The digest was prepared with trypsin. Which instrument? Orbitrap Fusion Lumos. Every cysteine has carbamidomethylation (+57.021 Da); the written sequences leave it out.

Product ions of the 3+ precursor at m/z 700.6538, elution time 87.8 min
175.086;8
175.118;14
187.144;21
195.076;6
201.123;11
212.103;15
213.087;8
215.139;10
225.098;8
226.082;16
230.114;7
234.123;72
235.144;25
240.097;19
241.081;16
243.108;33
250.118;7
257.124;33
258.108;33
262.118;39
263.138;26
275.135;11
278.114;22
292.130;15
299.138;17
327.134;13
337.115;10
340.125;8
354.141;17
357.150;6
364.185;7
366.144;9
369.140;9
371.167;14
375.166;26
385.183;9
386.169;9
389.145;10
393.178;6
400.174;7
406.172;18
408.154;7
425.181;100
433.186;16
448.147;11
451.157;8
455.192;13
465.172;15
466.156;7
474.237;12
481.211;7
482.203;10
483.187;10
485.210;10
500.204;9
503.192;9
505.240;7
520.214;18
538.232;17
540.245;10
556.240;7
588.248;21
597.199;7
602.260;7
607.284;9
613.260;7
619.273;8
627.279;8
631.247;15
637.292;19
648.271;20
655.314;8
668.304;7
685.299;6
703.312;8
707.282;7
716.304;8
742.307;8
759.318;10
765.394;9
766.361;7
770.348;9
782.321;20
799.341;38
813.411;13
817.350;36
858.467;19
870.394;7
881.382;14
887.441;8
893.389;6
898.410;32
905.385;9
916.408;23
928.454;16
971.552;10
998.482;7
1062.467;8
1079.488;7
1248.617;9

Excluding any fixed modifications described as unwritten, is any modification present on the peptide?
No modification to report.

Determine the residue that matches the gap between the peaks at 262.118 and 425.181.
Peak-to-peak difference 163.063; matches tyrosine (Y), residue mass 163.063.

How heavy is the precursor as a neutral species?
2098.940 Da, which is the difference m/z − 1.00728 multiplied by 3.

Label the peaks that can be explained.
a_2 = 234.12, y_2-H2O = 257.12, y_2-NH3 = 258.11, b_2 = 262.12, y_2 = 275.14, NQN internal = 357.15, TVY internal = 364.19, QNQ internal = 371.17, YQT-H2O internal = 375.17, y_3-H2O = 385.18, y_3-NH3 = 386.17, YQT internal = 393.18, YNQ internal = 406.17, b_3-NH3 = 408.15, b_3 = 425.18, YYQ internal = 455.19, NQNQ internal = 485.21, VYNQ internal = 505.24, YNQN internal = 520.21, YVYN internal = 540.25, YYQT internal = 556.24, b_4 = 588.25, FYYQ internal = 602.26, b_5 = 716.30, y_6-NH3 = 742.31, b_6-H2O = 799.34, b_6 = 817.35, b_7-H2O = 898.41, b_8 = 1079.49

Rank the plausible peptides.
NFYYQTVYVYNQNQQQ
Assignment confidence: confident

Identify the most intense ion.
The peak at m/z 425.181 belongs to b_3, i.e. the first 3 residues (NFY), charge 1+.